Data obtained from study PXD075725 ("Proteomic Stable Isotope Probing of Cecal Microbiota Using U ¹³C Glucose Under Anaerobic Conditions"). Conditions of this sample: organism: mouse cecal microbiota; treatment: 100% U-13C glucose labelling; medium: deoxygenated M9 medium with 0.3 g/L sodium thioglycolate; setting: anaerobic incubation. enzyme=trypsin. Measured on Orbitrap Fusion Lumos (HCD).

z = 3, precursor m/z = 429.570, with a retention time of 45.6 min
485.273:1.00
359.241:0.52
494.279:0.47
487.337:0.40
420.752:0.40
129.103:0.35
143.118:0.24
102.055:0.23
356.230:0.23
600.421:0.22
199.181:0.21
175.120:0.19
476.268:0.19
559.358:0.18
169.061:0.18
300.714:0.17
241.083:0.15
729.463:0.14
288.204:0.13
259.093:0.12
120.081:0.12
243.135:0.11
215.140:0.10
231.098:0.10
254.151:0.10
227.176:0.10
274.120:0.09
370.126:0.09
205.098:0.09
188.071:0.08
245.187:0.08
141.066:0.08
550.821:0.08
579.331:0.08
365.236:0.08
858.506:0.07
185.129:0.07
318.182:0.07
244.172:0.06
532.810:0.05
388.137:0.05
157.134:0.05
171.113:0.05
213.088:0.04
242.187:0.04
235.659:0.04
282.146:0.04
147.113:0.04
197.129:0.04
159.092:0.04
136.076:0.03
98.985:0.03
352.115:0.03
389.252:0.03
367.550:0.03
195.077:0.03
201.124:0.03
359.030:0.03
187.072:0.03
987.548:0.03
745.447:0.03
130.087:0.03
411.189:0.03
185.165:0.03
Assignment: EGLEEELKALR (99%)
Mods: none
Formula: C55H95N15O20
Calculated mass: 1285.6878 Da
Intensity explained: 73%
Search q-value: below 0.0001
Measured neutral mass: 1285.688 Da
Residues the ladder does not order: none
Explained peaks:
- y8-H2O 2+, 485.273
- y3, 359.241
- y8 2+, 494.279
- y4, 487.337
- y7-H2O 2+, 420.752
- internal GL-CO, 143.118
- a1, 102.055
- y6-H2O 2+, 356.230
- y5, 600.421
- y1, 175.120
- b2-H2O, 169.061
- y5 2+, 300.714
- internal EE-H2O, 241.083
- y6, 729.463
- y2, 288.204
- internal EE, 259.093
- internal LE, 243.135
- internal LE-CO, 215.140
- internal EE-CO, 231.098
- internal EEE-H2O, 370.126
- y9 2+, 550.821
- y10 2+, 579.331
- y6 2+, 365.236
- y7, 858.506
- internal AL, 185.129
- y4 2+, 244.172
- internal EEE, 388.137
- internal AL-CO, 157.134
- internal GL, 171.113
- internal LK, 242.187
- y4-NH3 2+, 235.659
- b3-H2O, 282.146
- y9 3+, 367.550
- b2, 187.072
- y8, 987.548
- b4-H2O, 411.189